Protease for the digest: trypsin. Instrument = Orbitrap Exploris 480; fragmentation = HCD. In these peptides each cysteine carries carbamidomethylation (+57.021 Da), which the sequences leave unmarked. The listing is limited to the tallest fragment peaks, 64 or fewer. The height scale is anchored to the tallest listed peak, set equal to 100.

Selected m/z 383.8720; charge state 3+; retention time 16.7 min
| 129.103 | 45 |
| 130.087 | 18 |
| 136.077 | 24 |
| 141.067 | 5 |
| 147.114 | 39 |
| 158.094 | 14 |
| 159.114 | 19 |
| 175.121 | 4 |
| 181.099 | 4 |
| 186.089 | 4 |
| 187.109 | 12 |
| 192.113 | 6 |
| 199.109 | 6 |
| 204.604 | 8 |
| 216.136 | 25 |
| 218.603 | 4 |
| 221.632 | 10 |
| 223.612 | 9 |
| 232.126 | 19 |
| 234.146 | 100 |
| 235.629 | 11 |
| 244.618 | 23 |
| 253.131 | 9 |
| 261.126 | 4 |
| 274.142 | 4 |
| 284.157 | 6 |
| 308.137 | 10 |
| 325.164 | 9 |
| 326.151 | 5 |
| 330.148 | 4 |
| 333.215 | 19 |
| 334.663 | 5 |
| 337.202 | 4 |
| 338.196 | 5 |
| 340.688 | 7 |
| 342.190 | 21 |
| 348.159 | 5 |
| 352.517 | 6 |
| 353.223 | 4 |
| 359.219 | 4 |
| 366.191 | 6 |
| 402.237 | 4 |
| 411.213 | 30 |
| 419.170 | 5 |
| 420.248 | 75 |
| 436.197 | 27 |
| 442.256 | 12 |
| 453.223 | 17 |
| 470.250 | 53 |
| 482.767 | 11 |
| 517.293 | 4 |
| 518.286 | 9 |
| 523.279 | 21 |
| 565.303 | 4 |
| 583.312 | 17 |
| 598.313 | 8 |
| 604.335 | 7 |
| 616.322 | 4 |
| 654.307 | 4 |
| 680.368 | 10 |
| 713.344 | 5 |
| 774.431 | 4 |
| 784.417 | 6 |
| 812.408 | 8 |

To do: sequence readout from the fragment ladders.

Neutral precursor mass: 1148.594 Da, from m/z 383.8720 at charge 3+.

The y ions, taken from the C-terminus, build up from water plus a proton (19.018):
y1 147.114: +128.096 = K
y2 234.146: +87.032 = S
y3 333.215: +99.069 = V
y4 420.248: +87.033 = S
y5 583.312: +163.064 = Y
y6 680.368: +97.056 = P
What is left from the last y ion to MH+: 469.23 = an open gap

b-ion series, N-terminus onward, starting at 1.007 (a proton):
b2 186.089: +185.082 = a gap consistent with A + N, or G + Q
b3 342.190: +156.101 = R
b4 470.250: +128.060 = Q

These steps get as far as <185.082>RQPYSVSK, leaving the gaps open.

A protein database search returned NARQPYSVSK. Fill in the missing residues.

NA weighs 185.080, for the gap of 185.082.
The peptide's calculated mass is 1148.594 Da.

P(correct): 0.99
Fragment matches:
mz,ion
147.114,y1
234.146,y2
333.215,y3
420.248,y4
583.312,y5
680.368,y6
340.688,y6^2
482.767,y8^2
518.286,y9^2
186.089,b2
342.190,b3
470.250,b4
235.629,b4^2
284.157,b5^2
129.103,y1-H2O
130.087,y1-NH3
216.136,y2-H2O
402.237,y4-H2O
565.303,y5-H2O
325.164,b3-NH3
453.223,b4-NH3
713.344,b6-NH3
158.094,a2
442.256,a4
159.114,int. SV-CO
187.109,int. SV
261.126,int. PY
274.142,int. SVS
330.148,int. PYS-H2O
348.159,int. PYS
136.077,immonium Y